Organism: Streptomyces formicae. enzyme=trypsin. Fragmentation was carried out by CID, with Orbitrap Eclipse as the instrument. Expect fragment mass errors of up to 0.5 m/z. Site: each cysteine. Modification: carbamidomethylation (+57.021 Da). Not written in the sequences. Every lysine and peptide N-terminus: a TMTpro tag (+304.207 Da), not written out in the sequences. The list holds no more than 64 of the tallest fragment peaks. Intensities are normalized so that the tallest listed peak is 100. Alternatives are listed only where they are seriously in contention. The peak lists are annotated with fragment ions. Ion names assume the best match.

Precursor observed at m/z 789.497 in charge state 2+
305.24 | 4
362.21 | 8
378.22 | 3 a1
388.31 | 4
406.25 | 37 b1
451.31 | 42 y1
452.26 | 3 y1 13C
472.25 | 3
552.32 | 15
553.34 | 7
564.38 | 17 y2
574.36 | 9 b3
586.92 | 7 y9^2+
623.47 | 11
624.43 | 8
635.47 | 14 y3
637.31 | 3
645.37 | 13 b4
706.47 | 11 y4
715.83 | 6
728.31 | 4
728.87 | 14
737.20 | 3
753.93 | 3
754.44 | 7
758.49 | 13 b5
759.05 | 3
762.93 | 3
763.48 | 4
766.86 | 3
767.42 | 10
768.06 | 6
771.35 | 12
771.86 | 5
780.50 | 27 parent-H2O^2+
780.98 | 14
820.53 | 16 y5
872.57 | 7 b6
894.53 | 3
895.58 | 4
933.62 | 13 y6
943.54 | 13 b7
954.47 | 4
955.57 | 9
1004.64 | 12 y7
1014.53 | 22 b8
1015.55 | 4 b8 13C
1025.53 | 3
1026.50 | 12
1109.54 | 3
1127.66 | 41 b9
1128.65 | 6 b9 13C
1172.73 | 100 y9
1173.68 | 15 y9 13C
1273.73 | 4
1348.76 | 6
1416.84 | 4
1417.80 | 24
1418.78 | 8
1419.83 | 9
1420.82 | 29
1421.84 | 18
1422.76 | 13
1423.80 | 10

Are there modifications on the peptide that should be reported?
Nope.

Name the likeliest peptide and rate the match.
TPAALNAAIK - 99%